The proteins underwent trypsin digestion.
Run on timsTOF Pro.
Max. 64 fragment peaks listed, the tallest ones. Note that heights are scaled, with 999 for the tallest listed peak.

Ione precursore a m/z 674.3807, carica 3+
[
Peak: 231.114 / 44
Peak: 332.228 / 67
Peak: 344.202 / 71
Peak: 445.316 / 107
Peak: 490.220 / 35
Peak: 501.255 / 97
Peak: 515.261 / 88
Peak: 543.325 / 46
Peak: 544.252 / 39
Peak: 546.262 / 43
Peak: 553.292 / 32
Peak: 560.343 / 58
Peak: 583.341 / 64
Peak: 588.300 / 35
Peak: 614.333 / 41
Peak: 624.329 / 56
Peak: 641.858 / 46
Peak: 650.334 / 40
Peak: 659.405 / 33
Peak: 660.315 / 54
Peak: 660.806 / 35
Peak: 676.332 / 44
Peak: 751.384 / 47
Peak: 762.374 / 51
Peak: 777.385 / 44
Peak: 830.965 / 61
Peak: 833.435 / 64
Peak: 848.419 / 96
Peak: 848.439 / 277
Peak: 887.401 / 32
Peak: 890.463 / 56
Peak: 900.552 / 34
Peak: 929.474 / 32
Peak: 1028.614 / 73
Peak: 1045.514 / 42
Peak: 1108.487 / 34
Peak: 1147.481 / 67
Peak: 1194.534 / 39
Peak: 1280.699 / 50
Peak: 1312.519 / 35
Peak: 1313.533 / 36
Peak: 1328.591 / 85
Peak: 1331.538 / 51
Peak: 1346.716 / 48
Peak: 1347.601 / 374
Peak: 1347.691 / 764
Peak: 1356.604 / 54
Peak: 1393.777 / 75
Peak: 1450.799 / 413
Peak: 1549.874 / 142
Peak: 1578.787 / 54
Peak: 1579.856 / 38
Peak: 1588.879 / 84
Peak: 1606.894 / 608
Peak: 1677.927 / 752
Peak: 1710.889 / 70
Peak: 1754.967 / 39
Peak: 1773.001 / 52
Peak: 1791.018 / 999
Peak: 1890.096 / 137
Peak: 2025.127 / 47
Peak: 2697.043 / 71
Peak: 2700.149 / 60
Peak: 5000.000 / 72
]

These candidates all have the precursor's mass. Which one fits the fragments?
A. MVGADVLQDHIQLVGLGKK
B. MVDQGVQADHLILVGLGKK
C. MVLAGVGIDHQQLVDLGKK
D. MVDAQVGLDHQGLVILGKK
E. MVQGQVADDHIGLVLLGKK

C.

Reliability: high
Identified fragments:
y3: 332.228
y4: 445.316
y5: 560.343
y6: 659.405
y8: 900.552
y9: 1028.614
y10^2+: 583.341
y11: 1280.699
y12: 1393.777
y13: 1450.799
y14: 1549.874
y15: 1606.894
y16: 1677.927
y17: 1791.018
y18: 1890.096
b2: 231.114
b3: 344.202
y15-H2O: 1588.879
y16-NH3^2+: 830.965
y17-H2O: 1773.001